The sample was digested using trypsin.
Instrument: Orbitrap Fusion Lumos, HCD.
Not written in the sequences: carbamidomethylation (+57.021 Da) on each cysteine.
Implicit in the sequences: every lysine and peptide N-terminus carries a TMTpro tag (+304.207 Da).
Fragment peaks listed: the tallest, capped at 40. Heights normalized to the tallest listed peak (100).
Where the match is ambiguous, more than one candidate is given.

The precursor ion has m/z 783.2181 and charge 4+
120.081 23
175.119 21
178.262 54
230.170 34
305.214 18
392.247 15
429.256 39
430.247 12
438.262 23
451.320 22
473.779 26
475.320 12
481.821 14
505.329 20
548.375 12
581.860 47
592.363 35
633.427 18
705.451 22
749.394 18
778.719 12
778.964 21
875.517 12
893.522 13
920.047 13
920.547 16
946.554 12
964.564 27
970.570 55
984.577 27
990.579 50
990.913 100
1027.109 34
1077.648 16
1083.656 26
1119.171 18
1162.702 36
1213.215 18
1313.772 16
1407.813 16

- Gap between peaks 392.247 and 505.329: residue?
  The distance between the peaks is 113.082, which fits the residue mass of leucine or isoleucine (L/I), 113.084.

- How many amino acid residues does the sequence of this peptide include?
  Residue count: 20.

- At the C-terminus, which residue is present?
  R, arginine.

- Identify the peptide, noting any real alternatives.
  SISLTSALLTEKDAELEKLR [firm]

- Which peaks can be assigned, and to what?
  970.570 y11²⁺, 581.860 y7²⁺, 1162.702 y7, 592.363 b3, 1027.109 y12²⁺, 984.577 b13²⁺, 964.564 b7, 1083.656 y13²⁺, 705.451 b4, 778.964 p-NH3⁴⁺, 175.119 y1, 505.329 b2, 1119.171 y14²⁺, 1213.215 y16²⁺, 305.214 whole tag, 920.547 y10²⁺+i, 1077.648 b8, 392.247 b1, 481.821 y5²⁺, 893.522 b6, 920.047 y10²⁺, 875.517 b6-H2O, 778.719 p-H2O⁴⁺, 946.554 b7-H2O

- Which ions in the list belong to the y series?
  y1, y5, y7, y10, y11, y12, y13, y14 and y16.

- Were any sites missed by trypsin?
  Missed cleavages: 2; C-terminal to K12 and K18.